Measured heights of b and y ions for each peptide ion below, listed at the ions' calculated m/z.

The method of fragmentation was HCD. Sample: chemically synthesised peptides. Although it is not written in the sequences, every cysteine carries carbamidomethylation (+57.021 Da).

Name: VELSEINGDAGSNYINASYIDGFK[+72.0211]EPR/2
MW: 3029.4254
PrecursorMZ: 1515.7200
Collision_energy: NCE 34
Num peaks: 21
175.119 11 y1
229.118 30 b2
272.172 82 y2
342.202 10 b3
401.214 10 y3
429.234 5 b4
558.277 10 b5
601.330 13 y4
671.361 3 b6
748.399 6 y5
805.420 100 y6
920.447 31 y7
1033.531 17 y8
1196.595 12 y9
1283.627 25 y10
1354.664 20 y11
1468.707 29 y12
1581.791 16 y13
1744.854 5 y14
1858.897 5 y15
1945.929 3 y16

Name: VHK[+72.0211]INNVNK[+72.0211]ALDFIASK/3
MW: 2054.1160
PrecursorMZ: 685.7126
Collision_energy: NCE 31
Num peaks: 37
147.113 22 y1
234.145 33 y2
237.135 50 b2
275.671 1 b4^2
305.182 51 y3
332.692 9 b5^2
389.714 45 b6^2
397.226 4 y7^2
418.266 25 y4
432.745 2 y8^2
437.251 61 b3
439.248 25 b7^2
496.270 1 b8^2
532.803 10 y9^2
550.335 33 b4
565.334 41 y5
589.824 10 y10^2
596.328 53 b9^2
631.846 3 b10^2
639.359 1 y11^2
664.378 27 b5
680.361 67 y6
778.421 77 b6
793.445 84 y7
819.436 1 b13^2
864.483 100 y8
877.489 42 b7
910.002 1 y15^2
991.532 31 b8
1064.599 28 y9
1178.642 50 y10
1191.648 3 b9
1262.685 5 b10
1277.710 1 y11
1375.769 1 b11
1490.796 1 b12
1505.796 1 y13

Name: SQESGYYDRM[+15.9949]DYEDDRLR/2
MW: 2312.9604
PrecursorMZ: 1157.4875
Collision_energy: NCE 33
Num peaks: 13
175.119 30 y1
216.098 14 b2
288.203 44 y2
345.140 11 b3
444.304 100 y3
559.331 78 y4
692.817 16 y10^2
930.348 12 b8
966.464 31 y7
1070.432 12 b17^2
1086.449 70 b9
1348.511 14 b11
1755.644 20 b14

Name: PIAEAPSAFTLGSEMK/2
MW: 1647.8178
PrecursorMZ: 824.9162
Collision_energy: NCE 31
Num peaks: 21
147.113 76 y1
211.144 69 b2
278.153 20 y2
282.181 48 b3
407.196 6 y3
411.224 82 b4
482.261 24 b5
535.763 6 y10^2
551.249 18 y5
579.314 2 b6
619.808 4 y12^2
664.333 17 y6
666.346 23 b7
765.381 4 y7
884.451 5 b9
912.450 20 y8
1070.519 25 y10
1167.571 100 y11
1238.609 28 y12
1367.651 17 y13
1438.688 23 y14

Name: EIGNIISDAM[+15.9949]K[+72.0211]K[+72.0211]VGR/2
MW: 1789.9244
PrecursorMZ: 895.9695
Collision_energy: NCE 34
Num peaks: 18
175.119 19 y1
232.140 45 y2
243.134 22 b2
300.155 6 b3
331.209 26 y3
414.198 36 b4
527.282 22 b5
531.325 23 y4
640.366 3 b6
731.441 21 y5
878.476 11 y6
949.514 28 y7
1064.541 21 y8
1151.573 100 y9
1264.657 74 y10
1377.741 11 y11
1491.784 1 y12
1548.805 8 y13

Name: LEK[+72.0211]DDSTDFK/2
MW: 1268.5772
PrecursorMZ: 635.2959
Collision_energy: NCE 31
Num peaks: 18
147.113 31 y1
243.134 53 b2
294.181 72 y2
409.208 17 y3
443.250 22 b3
510.256 12 y4
514.233 25 y8^2
558.277 3 b4
578.754 3 y9^2
597.288 30 y5
673.304 4 b5
712.315 35 y6
760.336 1 b6
827.342 78 y7
861.384 1 b7
976.411 2 b8
1027.458 100 y8
1156.500 21 y9